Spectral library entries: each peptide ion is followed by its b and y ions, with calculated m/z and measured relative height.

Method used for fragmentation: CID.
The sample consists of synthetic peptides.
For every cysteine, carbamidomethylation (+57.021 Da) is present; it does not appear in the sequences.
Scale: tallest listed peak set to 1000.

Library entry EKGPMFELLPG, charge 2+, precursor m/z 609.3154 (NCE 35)
173.092=83 (y(2))
272.133=10 (b(5)^2)
286.176=31 (y(3))
345.668=42 (b(6)^2)
399.260=10 (y(4))
466.731=10 (b(8)^2)
523.273=52 (b(9)^2)
528.303=83 (y(5))
543.260=73 (b(5))
544.794=167 (y(10)^2)
571.799=83 (b(10)^2)
675.371=83 (y(6))
690.328=115 (b(6))
806.412=146 (y(7))
819.371=31 (b(7))
932.455=73 (b(8))
960.486=21 (y(9))
1045.539=1000 (b(9))

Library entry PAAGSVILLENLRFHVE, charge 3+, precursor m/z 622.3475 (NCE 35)
240.134=20 (b(3))
247.129=20 (y(2))
297.156=20 (b(4))
384.188=30 (y(3))
457.746=30 (y(7)^2)
483.256=20 (b(6))
522.267=20 (y(8)^2)
531.256=170 (y(4))
578.809=30 (y(9)^2)
596.340=30 (b(7))
635.351=40 (y(10)^2)
667.893=70 (b(13)^2)
687.357=30 (y(5))
691.893=60 (y(11)^2)
709.424=30 (b(8))
741.427=120 (y(12)^2)
784.943=80 (y(13)^2)
800.441=20 (y(6))
809.957=180 (b(15)^2)
813.454=250 (y(14)^2)
848.973=1000 (y(15)^2)
884.491=390 (y(16)^2)
914.484=30 (y(7))
1043.527=30 (y(8))
1156.611=20 (y(9))
1269.695=10 (y(10))

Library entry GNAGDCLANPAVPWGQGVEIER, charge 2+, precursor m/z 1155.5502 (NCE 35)
670.852=10 (y(12)^2)
702.378=30 (y(6))
873.352=30 (b(9))
887.458=40 (y(8))
1041.442=30 (b(11))
1073.537=10 (y(9))
1140.510=380 (b(12))
1170.590=1000 (y(10))
1269.659=50 (y(11))
1423.642=20 (b(14))
1437.749=200 (y(13))
1551.791=60 (y(14))
1608.722=10 (b(16))
1622.828=20 (y(15))

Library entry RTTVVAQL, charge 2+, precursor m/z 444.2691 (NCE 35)
132.102=70 (y(1))
229.640=10 (b(4)^2)
258.156=20 (b(2))
260.160=210 (y(2))
279.174=10 (b(5)^2)
314.692=440 (b(6)^2)
331.198=290 (y(3))
359.204=40 (b(3))
378.722=1000 (b(7)^2)
430.266=250 (y(4))
458.272=230 (b(4))
529.334=20 (y(5))
557.341=870 (b(5))
628.378=380 (b(6))
630.382=20 (y(6))
756.436=650 (b(7))

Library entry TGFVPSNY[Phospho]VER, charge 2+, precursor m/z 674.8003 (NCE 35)
306.145=250 (b(3))
405.213=150 (b(4))
472.697=180 (y(7)^2)
522.232=140 (y(8)^2)
595.766=30 (y(9)^2)
646.260=30 (y(4))
847.335=20 (y(6))
944.387=1000 (y(7))
946.371=20 (b(8))
1043.456=60 (y(8))

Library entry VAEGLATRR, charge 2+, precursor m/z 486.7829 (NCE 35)
171.113=140 (b(2))
175.119=520 (y(1))
252.156=20 (y(4)^2)
300.155=60 (b(3))
308.698=30 (y(5)^2)
331.220=30 (y(2))
337.209=1000 (y(6)^2)
357.177=170 (b(4))
399.727=60 (b(8)^2)
401.730=390 (y(7)^2)
432.268=80 (y(3))
437.249=220 (y(8)^2)
470.261=290 (b(5))
503.305=190 (y(4))
541.298=30 (b(6))
616.389=60 (y(5))
642.346=40 (b(7))
673.410=140 (y(6))
798.447=310 (b(8))
802.453=50 (y(7))

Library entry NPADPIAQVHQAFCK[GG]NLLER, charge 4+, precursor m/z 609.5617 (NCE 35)
175.119=10 (y(1))
212.103=60 (b(2))
265.668=60 (y(4)^2)
283.140=40 (b(3))
296.175=10 (y(6)^3)
304.162=60 (y(2))
322.690=20 (y(5)^2)
398.167=140 (b(4))
417.246=250 (y(3))
443.759=30 (y(6)^2)
464.907=10 (y(10)^3)
510.593=230 (y(11)^3)
522.267=40 (b(10)^2)
523.774=60 (y(7)^2)
530.330=140 (y(4))
543.616=70 (y(12)^3)
586.296=180 (b(11)^2)
597.308=70 (y(8)^2)
597.958=110 (b(15)^3)
621.815=20 (b(12)^2)
632.827=30 (y(9)^2)
635.972=50 (b(16)^3)
644.373=120 (y(5))
647.676=180 (y(15)^3)
673.667=70 (b(17)^3)
679.341=60 (b(7))
680.027=1000 (y(16)^3)
695.349=80 (b(13)^2)
696.856=60 (y(10)^2)
711.362=30 (b(18)^3)
718.369=980 (y(17)^3)
742.048=130 (y(18)^3)
754.376=40 (b(19)^3)
765.386=90 (y(11)^2)
774.399=80 (y(19)^3)
775.364=60 (b(14)^2)
807.400=80 (b(8))
814.920=50 (y(12)^2)
878.949=40 (y(13)^2)
886.510=30 (y(6))
896.433=20 (b(15)^2)
906.468=30 (b(9))
914.468=80 (y(14)^2)
971.010=30 (y(15)^2)
1019.536=30 (y(16)^2)
1046.541=20 (y(7))

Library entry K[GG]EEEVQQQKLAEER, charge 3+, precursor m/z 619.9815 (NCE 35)
175.119=10 (y(1))
304.162=260 (y(2))
309.166=10 (y(5)^2)
315.640=30 (b(4)^2)
372.188=70 (b(2))
373.214=40 (y(6)^2)
429.204=50 (b(6)^2)
433.204=50 (y(3))
493.233=70 (b(7)^2)
501.230=80 (b(3))
504.241=170 (y(4))
557.262=170 (b(8)^2)
565.302=80 (y(9)^2)
630.273=50 (b(4))
677.852=40 (b(10)^2)
679.357=230 (y(11)^2)
713.370=30 (b(11)^2)
729.341=90 (b(5))
743.878=1000 (y(12)^2)
745.420=120 (y(6))
777.892=200 (b(12)^2)
808.400=320 (y(13)^2)
842.413=50 (b(13)^2)
857.400=60 (b(6))
873.479=70 (y(7))
985.458=30 (b(7))
1001.537=40 (y(8))
1113.517=40 (b(8))

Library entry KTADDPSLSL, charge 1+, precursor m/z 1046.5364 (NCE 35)
332.218=20 (y(3))
416.214=60 (b(4))
516.303=420 (y(5))
531.241=1000 (b(5))
628.294=10 (b(6))
631.330=120 (y(6))
715.326=80 (b(7))
746.357=30 (y(7))
817.394=60 (y(8))
828.410=690 (b(8))
915.442=860 (b(9))
918.441=130 (y(9))

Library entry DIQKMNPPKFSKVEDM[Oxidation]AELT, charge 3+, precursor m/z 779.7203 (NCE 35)
233.150=11 (y(2))
357.177=23 (b(3))
485.272=11 (b(4))
526.252=23 (y(9)^2)
580.265=23 (y(5))
600.316=11 (b(10)^2)
616.312=34 (b(5))
643.832=34 (b(11)^2)
695.292=23 (y(6))
707.350=34 (y(12)^2)
707.879=68 (b(12)^2)
730.355=318 (b(6))
757.413=102 (b(13)^2)
804.403=45 (y(14)^2)
821.935=125 (b(14)^2)
824.334=34 (y(7))
827.408=23 (b(7))
861.424=11 (y(15)^2)
879.448=193 (b(15)^2)
923.403=23 (y(8))
926.945=80 (y(16)^2)
952.966=57 (b(16)^2)
988.484=114 (b(17)^2)
990.992=34 (y(17)^2)
1051.498=34 (y(9))
1053.006=1000 (b(18)^2)
1109.548=398 (b(19)^2)

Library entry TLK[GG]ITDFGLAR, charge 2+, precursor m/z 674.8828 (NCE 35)
215.139=10 (b(2))
246.156=30 (y(2))
359.240=20 (y(3))
390.206=220 (y(7)^2)
416.262=110 (y(4))
457.277=550 (b(3))
467.256=50 (b(7)^2)
552.308=60 (b(9)^2)
563.330=350 (y(5))
567.817=1000 (y(9)^2)
570.361=270 (b(4))
624.359=60 (y(10)^2)
678.357=20 (y(6))
779.405=660 (y(7))
786.436=130 (b(6))
892.489=780 (y(8))
933.504=60 (b(7))
990.525=20 (b(8))
1103.609=40 (b(9))
1134.627=100 (y(9))
1174.647=50 (b(10))